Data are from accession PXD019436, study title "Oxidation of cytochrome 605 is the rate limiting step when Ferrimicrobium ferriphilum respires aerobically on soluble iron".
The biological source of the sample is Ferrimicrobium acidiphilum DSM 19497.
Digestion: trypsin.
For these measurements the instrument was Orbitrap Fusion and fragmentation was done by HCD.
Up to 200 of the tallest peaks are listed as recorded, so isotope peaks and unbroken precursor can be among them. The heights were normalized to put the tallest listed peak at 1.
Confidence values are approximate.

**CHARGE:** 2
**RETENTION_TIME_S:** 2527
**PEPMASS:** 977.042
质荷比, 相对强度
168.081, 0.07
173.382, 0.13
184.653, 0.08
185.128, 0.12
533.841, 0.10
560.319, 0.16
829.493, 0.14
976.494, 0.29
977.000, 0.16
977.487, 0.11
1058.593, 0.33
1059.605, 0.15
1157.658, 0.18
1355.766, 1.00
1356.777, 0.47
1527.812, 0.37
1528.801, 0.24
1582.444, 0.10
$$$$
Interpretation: LALQGDPTVTQGIVSALNR
Probability correct: 0.90
Elemental formula: C84H145N25O28
Bonds covered: 7 of 18
Protein match: Putative serine protease HtrA (htrA, A0A0D8FYJ5)
Position in protein: 316-334
Specificity: one end was not made by the enzyme
Stretches of unproven order: L1-A2, L3-Q4, G5-D6, P7-T8, T10-Q11, G12-V14, S15-R19
Peaks accounted for:
- y5, 560.319
- y8, 829.493
- y10, 1058.593
- y11, 1157.658
- y13, 1355.766
- y15, 1527.812
- b2, 185.128
- y10 M+1, 1059.605
- y13 M+1, 1356.777